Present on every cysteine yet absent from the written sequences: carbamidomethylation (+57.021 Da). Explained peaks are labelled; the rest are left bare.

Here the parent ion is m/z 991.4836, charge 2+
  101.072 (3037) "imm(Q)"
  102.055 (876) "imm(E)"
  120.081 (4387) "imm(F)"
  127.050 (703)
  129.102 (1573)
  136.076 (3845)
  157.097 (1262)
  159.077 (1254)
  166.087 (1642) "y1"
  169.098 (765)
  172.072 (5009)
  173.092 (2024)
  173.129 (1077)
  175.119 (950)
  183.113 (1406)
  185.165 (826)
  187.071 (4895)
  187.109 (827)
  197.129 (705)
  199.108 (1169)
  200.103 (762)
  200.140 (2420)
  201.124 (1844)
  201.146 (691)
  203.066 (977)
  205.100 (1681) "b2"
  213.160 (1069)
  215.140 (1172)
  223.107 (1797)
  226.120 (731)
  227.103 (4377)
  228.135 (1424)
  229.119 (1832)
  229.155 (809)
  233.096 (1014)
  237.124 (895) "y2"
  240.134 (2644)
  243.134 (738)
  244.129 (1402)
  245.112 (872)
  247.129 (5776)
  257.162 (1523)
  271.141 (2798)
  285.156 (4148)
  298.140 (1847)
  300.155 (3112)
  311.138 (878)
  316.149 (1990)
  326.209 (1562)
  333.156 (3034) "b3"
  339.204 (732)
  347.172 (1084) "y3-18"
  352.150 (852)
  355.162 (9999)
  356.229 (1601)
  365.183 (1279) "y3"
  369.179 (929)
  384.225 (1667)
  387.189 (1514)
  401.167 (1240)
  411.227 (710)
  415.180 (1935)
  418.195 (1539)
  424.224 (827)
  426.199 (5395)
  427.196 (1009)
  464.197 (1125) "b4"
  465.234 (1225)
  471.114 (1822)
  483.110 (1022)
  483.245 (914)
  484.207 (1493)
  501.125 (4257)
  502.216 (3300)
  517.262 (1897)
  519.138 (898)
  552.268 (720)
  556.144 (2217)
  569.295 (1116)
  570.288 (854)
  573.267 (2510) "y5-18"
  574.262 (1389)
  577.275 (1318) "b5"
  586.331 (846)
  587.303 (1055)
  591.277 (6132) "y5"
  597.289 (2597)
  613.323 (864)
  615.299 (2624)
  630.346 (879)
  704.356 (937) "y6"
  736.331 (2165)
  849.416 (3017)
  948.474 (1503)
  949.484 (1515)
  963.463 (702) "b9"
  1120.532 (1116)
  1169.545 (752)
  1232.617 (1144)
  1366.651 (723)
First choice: GFQMILSGELDSLPEQAF, fairly high, 90%
Chemical formula: C89H136N20O29S; Calculated monoisotopic mass: 1980.9503 Da; Mass error: +1.2 ppm; Intensity explained: 17%; Bonds covered: 10 of 17; Protein match: ATP synthase subunit beta, chloroplastic (atpB, P06284); Protein positions: 455-472; Species: Marchantia polymorpha; Stretches of unproven order: G1-F2, L6-E9, L10-S12, P14-E15

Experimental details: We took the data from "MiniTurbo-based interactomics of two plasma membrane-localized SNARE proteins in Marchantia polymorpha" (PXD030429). The sample was taken from Marchantia polymorpha. Cleavage enzyme: trypsin. Setup: Q Exactive, HCD.